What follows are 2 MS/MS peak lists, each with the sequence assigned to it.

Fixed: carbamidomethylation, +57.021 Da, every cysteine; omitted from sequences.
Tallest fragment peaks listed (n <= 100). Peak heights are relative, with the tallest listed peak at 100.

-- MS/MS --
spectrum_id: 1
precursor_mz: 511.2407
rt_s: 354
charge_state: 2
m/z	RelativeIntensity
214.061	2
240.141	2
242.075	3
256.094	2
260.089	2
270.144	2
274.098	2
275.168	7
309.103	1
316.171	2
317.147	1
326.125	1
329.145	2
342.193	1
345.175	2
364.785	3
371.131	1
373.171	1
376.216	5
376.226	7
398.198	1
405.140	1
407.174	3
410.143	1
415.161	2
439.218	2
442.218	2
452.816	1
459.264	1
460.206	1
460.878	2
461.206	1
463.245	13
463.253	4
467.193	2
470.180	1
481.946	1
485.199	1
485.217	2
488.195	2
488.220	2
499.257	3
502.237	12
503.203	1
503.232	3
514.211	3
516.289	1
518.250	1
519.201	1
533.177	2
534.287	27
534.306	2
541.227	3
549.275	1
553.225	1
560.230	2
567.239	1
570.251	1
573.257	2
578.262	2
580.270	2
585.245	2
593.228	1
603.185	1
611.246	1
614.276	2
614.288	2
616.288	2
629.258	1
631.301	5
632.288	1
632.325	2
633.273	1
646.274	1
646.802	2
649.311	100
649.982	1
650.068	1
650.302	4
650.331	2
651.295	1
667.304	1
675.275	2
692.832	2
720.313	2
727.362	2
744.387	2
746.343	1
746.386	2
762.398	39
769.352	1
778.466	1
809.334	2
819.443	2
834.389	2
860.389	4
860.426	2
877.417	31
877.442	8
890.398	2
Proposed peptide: GSDLDASTQK
Confidence: 0.99
Marked peaks:
242.08: b3-H2O
260.09: b3
275.17: y2
317.15: internal STQ
345.18: a4
373.17: b4
376.22: y3
439.22: y8++
460.21: a5
463.25: y4
470.18: b5-H2O
488.20: b5
502.24: p-H2O++
534.29: y5
541.23: b6-H2O
631.30: y6-H2O
632.29: y6-NH3
646.27: b7
649.31: y6
744.39: y7-H2O
762.40: y7
860.39: y8-NH3
877.42: y8

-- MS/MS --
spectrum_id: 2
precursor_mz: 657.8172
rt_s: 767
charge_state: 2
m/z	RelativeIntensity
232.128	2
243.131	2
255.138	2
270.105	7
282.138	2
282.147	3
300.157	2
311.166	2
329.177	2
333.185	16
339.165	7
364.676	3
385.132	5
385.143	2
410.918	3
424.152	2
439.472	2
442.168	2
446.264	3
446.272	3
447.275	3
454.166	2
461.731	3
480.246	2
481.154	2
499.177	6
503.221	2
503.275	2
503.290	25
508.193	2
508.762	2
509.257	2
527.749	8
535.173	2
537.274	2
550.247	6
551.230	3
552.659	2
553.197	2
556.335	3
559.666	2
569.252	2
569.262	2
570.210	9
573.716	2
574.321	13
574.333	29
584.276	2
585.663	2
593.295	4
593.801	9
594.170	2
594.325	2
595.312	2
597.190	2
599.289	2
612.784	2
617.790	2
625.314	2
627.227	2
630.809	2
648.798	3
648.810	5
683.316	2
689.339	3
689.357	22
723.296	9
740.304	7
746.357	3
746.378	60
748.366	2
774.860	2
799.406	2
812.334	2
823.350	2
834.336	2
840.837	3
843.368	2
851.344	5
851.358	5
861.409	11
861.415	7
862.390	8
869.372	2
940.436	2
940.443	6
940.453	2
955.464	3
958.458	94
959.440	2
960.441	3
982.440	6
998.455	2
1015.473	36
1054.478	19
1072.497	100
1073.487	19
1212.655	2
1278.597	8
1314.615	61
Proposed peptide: EIGGPDGDAGLTGR
Confidence: 0.99
Marked peaks:
243.13: b2
270.11: internal GPD
282.15: b3-H2O
300.16: b3
333.19: y3
339.17: b4-H2O
385.13: internal PDGD
446.27: y4
503.29: y5
527.75: y12-H2O++
569.25: b6
574.33: y6
593.30: y13++
648.81: p-H2O++
689.36: y7
723.30: b8-H2O
746.38: y8
812.33: b9
851.36: b10-H2O
861.41: y9
869.37: b10
940.45: y10-H2O
958.46: y10
982.44: b11
998.46: y11-NH3
1015.47: y11
1054.48: y12-H2O
1072.50: y12

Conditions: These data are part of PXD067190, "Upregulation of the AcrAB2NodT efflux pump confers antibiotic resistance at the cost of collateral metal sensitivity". Taxon: Caulobacter vibrioides. Proteolysis was carried out with trypsin. Acquisition was done on timsTOF Pro.